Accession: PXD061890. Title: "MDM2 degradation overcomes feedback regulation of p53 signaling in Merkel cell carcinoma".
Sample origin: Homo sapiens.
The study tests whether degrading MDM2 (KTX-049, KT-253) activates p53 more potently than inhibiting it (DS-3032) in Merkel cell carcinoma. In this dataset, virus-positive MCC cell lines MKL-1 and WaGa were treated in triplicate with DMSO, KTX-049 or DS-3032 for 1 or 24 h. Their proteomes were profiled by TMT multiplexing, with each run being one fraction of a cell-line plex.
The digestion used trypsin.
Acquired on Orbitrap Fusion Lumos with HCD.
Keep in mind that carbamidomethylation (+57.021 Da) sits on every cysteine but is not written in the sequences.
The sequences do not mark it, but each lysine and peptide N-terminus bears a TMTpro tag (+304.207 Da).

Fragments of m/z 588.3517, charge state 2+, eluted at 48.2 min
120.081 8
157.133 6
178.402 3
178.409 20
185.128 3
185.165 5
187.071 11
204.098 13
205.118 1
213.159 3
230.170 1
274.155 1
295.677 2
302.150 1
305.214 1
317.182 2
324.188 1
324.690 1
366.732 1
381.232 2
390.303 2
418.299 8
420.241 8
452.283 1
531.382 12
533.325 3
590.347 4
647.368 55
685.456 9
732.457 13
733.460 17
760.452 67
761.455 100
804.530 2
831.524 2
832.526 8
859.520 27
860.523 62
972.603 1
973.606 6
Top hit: DLGGIVLAN
Chance of being right: 0.99
Mods: only the fixed ones; Bonds covered: 7 of 8; Protein match: Aconitate hydratase, mitochondrial (ACO2, Q99798); Observed mass: 1174.689 Da; Peptide ends: one end was not made by the enzyme
Ions assigned: y2 at 204.098; y3 at 317.182; b1 at 420.241; b2 at 533.325; b3 at 590.347; b4 at 647.368; b5 at 760.452; b6 at 859.520; b7 at 972.603; y2-17 at 187.071; a5 at 732.457; a6 at 831.524; whole tag at 305.214